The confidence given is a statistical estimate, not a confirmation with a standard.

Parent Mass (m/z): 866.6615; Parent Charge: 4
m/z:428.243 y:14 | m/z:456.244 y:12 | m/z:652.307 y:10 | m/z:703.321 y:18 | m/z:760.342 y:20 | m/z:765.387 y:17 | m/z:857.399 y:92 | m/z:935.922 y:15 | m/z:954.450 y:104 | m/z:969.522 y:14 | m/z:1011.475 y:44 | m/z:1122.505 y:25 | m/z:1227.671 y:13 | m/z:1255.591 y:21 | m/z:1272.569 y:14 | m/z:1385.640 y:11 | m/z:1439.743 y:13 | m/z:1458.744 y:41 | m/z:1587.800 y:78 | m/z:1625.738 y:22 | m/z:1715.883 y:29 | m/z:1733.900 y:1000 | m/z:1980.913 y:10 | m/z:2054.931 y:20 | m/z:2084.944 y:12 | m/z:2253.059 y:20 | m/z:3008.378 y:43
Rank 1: GLVGEP[+15.9949]GP[+15.9949]AGSKGESGNKGEP[+15.9949]GSVGAQGPPGPSGEEGK
Assignment confidence: 25%
Other candidates: something else (75%)
Observed mass: 3462.617 Da
Marked peaks:
456.244: b5
703.321: y7
760.342: y8
857.399: y9
954.450: b11
1011.475: y11
1122.505: y12-NH3
1255.591: b28++
3008.378: y33

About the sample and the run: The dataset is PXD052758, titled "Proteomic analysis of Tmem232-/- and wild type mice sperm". Species: Mus musculus. Conditions of this sample: material: sperm from caudal epididymis; time: 8 weeks old; multiplexed genotypes: Tmem232 knockout and wild type. Enzyme: trypsin. The data come from timsTOF Pro. Processing: isotope clusters collapsed and converted to charge 1; other peaks left as measured.